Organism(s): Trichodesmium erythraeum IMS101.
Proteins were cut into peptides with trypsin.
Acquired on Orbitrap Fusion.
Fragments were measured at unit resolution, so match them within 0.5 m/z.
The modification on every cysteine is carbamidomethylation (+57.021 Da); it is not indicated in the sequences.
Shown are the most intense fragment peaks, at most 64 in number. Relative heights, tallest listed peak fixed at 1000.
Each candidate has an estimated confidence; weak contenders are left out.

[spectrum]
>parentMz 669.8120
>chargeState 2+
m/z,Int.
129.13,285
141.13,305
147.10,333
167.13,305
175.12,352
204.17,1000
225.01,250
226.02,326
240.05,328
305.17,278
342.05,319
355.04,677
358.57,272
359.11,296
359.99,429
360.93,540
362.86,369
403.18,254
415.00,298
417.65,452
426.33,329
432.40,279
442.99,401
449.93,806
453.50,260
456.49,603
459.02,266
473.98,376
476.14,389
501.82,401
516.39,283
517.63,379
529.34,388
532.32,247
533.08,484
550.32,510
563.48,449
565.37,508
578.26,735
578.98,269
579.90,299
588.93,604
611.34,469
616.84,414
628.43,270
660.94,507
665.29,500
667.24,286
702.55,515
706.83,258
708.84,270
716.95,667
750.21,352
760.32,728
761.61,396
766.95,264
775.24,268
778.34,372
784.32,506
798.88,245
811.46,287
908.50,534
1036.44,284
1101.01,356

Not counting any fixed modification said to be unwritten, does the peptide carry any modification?
Yes, the following: cyclisation to pyroglutamate on the N-terminus.

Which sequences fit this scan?
(pyro)-QEAEHSIEEVGK (very strong, 99%)

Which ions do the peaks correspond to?
mz,ion
129.13,y1-H2O
147.10,y1
204.17,y2
432.40,y4
449.93,y8++
578.26,b5
660.94,prec-H2O++
665.29,b6
761.61,y7
778.34,b7
1036.44,b9